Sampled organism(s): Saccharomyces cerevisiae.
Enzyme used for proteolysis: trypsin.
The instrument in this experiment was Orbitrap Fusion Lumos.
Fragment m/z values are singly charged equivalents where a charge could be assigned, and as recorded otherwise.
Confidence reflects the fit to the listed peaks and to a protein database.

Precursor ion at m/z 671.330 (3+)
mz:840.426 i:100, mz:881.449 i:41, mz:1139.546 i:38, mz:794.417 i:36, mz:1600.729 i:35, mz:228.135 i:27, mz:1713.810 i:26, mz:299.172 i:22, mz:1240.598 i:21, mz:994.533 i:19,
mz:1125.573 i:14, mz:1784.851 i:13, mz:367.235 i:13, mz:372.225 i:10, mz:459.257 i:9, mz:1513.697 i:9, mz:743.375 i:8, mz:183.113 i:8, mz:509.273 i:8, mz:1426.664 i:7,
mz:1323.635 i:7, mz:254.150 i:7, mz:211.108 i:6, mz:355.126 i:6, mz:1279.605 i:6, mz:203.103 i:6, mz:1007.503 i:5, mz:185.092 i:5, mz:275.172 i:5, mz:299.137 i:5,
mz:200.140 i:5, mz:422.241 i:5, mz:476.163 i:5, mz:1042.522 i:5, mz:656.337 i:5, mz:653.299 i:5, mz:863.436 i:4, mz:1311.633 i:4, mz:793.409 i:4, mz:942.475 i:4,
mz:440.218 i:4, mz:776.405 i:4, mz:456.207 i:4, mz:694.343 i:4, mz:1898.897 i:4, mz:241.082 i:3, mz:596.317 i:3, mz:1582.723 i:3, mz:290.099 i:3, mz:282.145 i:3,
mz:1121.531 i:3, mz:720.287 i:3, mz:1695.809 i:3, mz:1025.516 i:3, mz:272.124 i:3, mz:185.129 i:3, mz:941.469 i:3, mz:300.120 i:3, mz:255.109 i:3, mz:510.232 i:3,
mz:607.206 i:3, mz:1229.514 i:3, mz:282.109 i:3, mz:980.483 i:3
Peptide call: LNALSSDADMLSPTHSPQK
Assignment confidence: confident, 99%
Not ruled out: none in contention
Modifications: none
Elemental formula: C84H138N24O31S
Bond coverage: 16 of 18
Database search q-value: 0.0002
Stretches of unproven order: P13-T14, Q18-K19
Labelled peaks:
mz:840.426 i:100 assignment:unknown, mz:881.449 i:41 assignment:y8, mz:1139.546 i:38 assignment:unknown, mz:794.417 i:36 assignment:y7, mz:1600.729 i:35 assignment:y15, mz:228.135 i:27 assignment:b2, mz:1713.810 i:26 assignment:y16, mz:299.172 i:22 assignment:b3, mz:1240.598 i:21 assignment:y11, mz:994.533 i:19 assignment:y9,
mz:1125.573 i:14 assignment:y10, mz:1784.851 i:13 assignment:y17, mz:367.235 i:13 assignment:unknown, mz:372.225 i:10 assignment:y3, mz:459.257 i:9 assignment:y4, mz:1513.697 i:9 assignment:y14, mz:743.375 i:8 assignment:unknown, mz:183.113 i:8 assignment:unknown, mz:509.273 i:8 assignment:unknown, mz:1426.664 i:7 assignment:y13,
mz:1323.635 i:7 assignment:unknown, mz:254.150 i:7 assignment:unknown, mz:211.108 i:6 assignment:b2-NH3, mz:355.126 i:6 assignment:unknown, mz:1279.605 i:6 assignment:unknown, mz:203.103 i:6 assignment:unknown, mz:1007.503 i:5 assignment:unknown, mz:185.092 i:5 assignment:internal SP, mz:275.172 i:5 assignment:y2, mz:299.137 i:5 assignment:unknown,
mz:200.140 i:5 assignment:a2, mz:422.241 i:5 assignment:unknown, mz:476.163 i:5 assignment:unknown, mz:1042.522 i:5 assignment:unknown, mz:656.337 i:5 assignment:unknown, mz:653.299 i:5 assignment:unknown, mz:863.436 i:4 assignment:y8-H2O, mz:1311.633 i:4 assignment:y12, mz:793.409 i:4 assignment:unknown, mz:942.475 i:4 assignment:unknown,
mz:440.218 i:4 assignment:unknown, mz:776.405 i:4 assignment:y7-H2O, mz:456.207 i:4 assignment:unknown, mz:694.343 i:4 assignment:unknown, mz:1898.897 i:4 assignment:y18, mz:241.082 i:3 assignment:unknown, mz:596.317 i:3 assignment:y5, mz:1582.723 i:3 assignment:y15-H2O, mz:290.099 i:3 assignment:internal SSD, mz:282.145 i:3 assignment:b3-NH3,
mz:1121.531 i:3 assignment:unknown, mz:720.287 i:3 assignment:unknown, mz:1695.809 i:3 assignment:y16-H2O, mz:1025.516 i:3 assignment:unknown, mz:272.124 i:3 assignment:unknown, mz:185.129 i:3 assignment:internal AL, mz:941.469 i:3 assignment:unknown, mz:300.120 i:3 assignment:unknown, mz:255.109 i:3 assignment:unknown, mz:510.232 i:3 assignment:unknown,
mz:607.206 i:3 assignment:unknown, mz:1229.514 i:3 assignment:unknown, mz:282.109 i:3 assignment:unknown, mz:980.483 i:3 assignment:unknown